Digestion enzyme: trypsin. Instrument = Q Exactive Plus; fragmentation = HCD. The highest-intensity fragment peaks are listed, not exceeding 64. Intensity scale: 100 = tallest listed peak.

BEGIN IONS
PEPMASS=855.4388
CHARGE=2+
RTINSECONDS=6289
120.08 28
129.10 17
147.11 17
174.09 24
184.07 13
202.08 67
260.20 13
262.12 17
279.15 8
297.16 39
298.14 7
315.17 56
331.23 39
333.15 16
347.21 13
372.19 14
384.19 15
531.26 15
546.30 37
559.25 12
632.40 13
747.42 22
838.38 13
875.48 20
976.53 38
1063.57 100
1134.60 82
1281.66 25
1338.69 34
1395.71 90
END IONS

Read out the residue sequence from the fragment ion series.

Charge 2+ and m/z 855.4388 put the neutral mass of the precursor at 1708.863 Da.

y ions: C-terminus first, starting mass water plus a proton (19.018):
y1 147.11: +128.09 = K
y2 260.20: +113.09 = L/I
y3 331.23: +71.03 = A
y? 632.40: +301.17 = an unresolved gap
y? 747.42: +115.02 = D
y? 875.48: +128.06 = Q
y? 976.53: +101.05 = T
y? 1063.57: +87.04 = S
y? 1134.60: +71.03 = A
y? 1281.66: +147.06 = F
y? 1338.69: +57.03 = G
y? 1395.71: +57.02 = G
MH+ - last y ion: 314.16 = perhaps K + W (order unknown)

The b series goes from the N-terminus, and its starting value is a proton (1.007):
b2 202.08: +201.07 = perhaps N + S (order unknown)
b3 315.17: +113.09 = L/I
b4 372.19: +57.02 = G

The steps fix <gap 201.07>LGGFASTQD<gap 301.17>ALK, where a mass stands for residues that they leave open. L = Leu or Ile.

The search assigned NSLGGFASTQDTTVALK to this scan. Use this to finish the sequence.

- NS: calculated 201.075, observed 201.07
- TTV: calculated 301.164, observed 301.17
The whole peptide comes to 1708.863 Da, against 1708.863 measured.

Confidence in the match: 99%
Peak annotations: y1 = 147.11, y2 = 260.20, y3 = 331.23, y6 = 632.40, y7 = 747.42, y8 = 875.48, y9 = 976.53, y10 = 1063.57, y11 = 1134.60, y12 = 1281.66, y13 = 1338.69, y14 = 1395.71, b2 = 202.08, b3 = 315.17, b4 = 372.19, y1-H2O = 129.10, b2-H2O = 184.07, b3-H2O = 297.16, b3-NH3 = 298.14, b6-NH3 = 559.25, a2 = 174.09, internal-GGF = 262.12, internal-GGFA = 333.15, F immonium = 120.08